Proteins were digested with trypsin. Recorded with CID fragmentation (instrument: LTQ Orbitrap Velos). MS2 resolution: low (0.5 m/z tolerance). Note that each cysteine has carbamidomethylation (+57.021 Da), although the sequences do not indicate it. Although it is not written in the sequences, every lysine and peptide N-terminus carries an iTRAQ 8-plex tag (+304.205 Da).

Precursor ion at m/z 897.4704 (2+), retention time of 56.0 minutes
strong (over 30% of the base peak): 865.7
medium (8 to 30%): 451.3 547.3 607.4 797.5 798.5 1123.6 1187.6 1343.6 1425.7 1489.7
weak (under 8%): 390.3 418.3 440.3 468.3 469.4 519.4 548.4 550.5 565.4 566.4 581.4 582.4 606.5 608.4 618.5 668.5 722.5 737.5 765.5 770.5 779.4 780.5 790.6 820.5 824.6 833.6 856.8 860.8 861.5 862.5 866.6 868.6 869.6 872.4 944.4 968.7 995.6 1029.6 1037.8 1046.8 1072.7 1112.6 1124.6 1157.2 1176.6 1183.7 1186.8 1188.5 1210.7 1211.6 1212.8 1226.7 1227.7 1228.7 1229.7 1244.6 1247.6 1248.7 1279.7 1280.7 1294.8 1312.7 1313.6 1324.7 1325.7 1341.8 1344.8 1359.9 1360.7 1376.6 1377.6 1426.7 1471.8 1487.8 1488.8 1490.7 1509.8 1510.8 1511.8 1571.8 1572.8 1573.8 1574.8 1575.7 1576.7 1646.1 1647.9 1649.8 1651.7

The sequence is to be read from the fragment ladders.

The neutral mass of the precursor (m/z 897.4704, 2+) is 1792.926 Da.

With water plus a proton (19.018) as the starting point, the y ladder from the C-terminus reads:
y1 451.3: +432.3 = K(+304.21)
y 607.4: +156.1 = a gap (could be R, or G + V, in either order)
y 722.5: +115.1 = D
y 869.6: +147.1 = F
y 1029.6: +160.0 = C(+57.02)
y 1176.6: +147.0 = perhaps F, or M(+15.99)
y 1247.6: +71.0 = A
y 1376.6: +129.0 = E
Taking the last y ion from MH+ leaves 417.3 = L/I with the terminal +304.21

In the b series, reading runs from the N-terminus and begins at a proton (1.007):
b1 418.3: +417.3 = L/I with the terminal +304.21
b2 547.3: +129.0 = E
b3 618.5: +71.2 = A
b4 765.5: +147.0 = perhaps F, or M(+15.99)
b 1187.6: +422.1 = unidentified residues
b 1244.6: +57.0 = G
b 1343.6: +99.0 = V
Last b -> MH+ - H2O (whole peptide): 432.3 = K(+304.21)

What the steps support is LEA[147.0 Da]CFDGVK; they leave the rest open. Each L may be isoleucine.

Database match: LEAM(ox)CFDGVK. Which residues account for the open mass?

Gap 147.0 -> M(ox) (147.035)
Peptide mass: 1792.931 Da (calculated).

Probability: 99%
Peak annotations:
- a(1), 390.3
- b(1), 418.3
- y(1), 451.3
- b(2), 547.3
- b(2) isotope, 548.4
- y(3), 607.4
- y(3) isotope, 608.4
- b(3), 618.5
- y(4), 722.5
- b(4), 765.5
- y(5), 869.6
- y(6), 1029.6
- y(7), 1176.6
- b(7), 1187.6
- b(7) isotope, 1188.5
- b(8), 1244.6
- y(8), 1247.6
- y(8) isotope, 1248.7
- b(9)-H2O, 1325.7
- b(9), 1343.6
- b(9) isotope, 1344.8
- y(9), 1376.6
- y(9) isotope, 1377.6